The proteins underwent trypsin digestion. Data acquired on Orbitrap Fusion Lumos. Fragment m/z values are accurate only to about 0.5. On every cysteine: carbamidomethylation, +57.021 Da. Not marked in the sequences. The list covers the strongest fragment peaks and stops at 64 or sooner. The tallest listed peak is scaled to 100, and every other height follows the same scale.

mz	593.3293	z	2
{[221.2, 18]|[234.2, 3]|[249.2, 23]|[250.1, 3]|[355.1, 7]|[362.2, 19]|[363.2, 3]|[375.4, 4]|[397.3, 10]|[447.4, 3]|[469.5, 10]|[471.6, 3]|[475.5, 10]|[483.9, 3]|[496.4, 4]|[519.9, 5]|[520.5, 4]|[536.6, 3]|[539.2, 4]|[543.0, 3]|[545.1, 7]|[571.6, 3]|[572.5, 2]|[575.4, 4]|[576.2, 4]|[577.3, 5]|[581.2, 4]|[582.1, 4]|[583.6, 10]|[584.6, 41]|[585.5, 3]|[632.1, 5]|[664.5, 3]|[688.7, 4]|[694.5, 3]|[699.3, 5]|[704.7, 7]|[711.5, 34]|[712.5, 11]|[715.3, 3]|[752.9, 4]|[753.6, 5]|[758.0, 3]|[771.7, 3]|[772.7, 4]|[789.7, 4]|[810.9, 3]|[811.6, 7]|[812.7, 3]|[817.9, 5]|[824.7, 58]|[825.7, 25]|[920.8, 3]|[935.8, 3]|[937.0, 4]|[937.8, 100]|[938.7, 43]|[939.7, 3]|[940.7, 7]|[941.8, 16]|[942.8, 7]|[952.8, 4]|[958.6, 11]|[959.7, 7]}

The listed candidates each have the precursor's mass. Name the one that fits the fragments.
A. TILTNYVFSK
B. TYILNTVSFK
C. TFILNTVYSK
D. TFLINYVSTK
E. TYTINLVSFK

C - TFILNTVYSK.

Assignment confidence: confident, 99%
Fragment annotation: {"234.2": "y2", "397.3": "y3", "496.4": "y4", "711.5": "y6", "824.7": "y7", "937.8": "y8", "469.5": "y8^2", "249.2": "b2", "362.2": "b3", "475.5": "b4", "789.7": "b7", "952.8": "b8", "694.5": "y6-NH3", "571.6": "b5-H2O", "221.2": "a2", "447.4": "a4", "584.6": "precursor-H2O^2", "363.2": "b3 isotope", "712.5": "y6 isotope", "825.7": "y7 isotope", "938.7": "y8 isotope"}